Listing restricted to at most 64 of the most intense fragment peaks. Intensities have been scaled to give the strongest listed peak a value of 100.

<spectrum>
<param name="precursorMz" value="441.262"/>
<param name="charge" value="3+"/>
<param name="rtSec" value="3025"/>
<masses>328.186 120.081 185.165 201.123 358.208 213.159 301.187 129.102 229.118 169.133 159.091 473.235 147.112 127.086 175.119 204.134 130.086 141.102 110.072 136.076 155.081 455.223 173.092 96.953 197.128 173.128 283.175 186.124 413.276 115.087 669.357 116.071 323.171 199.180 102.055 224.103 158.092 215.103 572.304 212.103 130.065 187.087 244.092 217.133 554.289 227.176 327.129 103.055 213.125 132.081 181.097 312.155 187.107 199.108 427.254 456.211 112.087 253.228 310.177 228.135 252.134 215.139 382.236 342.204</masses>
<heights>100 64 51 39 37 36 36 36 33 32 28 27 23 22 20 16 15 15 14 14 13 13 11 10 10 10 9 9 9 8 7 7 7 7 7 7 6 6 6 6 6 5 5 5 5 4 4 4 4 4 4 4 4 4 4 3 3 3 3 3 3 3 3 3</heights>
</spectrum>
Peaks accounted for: 328.19 is b3+, 185.17 is a2+, 358.21 is y4+, 213.16 is b2+, 301.19 is y3+, 129.10 is y1-H2O+, 473.24 is y5+, 147.11 is y1+, 204.13 is y2+, 130.09 is y1-NH3+, 283.18 is y3-H2O+, 186.12 is y2-H2O+, 669.36 is y7+, 572.30 is y6+, 212.10 is int. GPG, 327.13 is int. N[+0.9840]GPG, 312.16 is int. PVN[+0.9840], 187.11 is y2-NH3+, 427.25 is int. VDLV, 456.21 is y5-NH3+, 310.18 is b3-H2O+
Sequence: LVDLVIPVN[+0.9840]GPGK - high
Chemical formula: C61H104N14O18
Theoretical neutral mass: 1320.7653 Da
Matched intensity: 47%
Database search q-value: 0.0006
Residues whose order the peaks leave open: L1-V2, L4-I6

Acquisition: Cleavage enzyme: trypsin. Frag. method: HCD.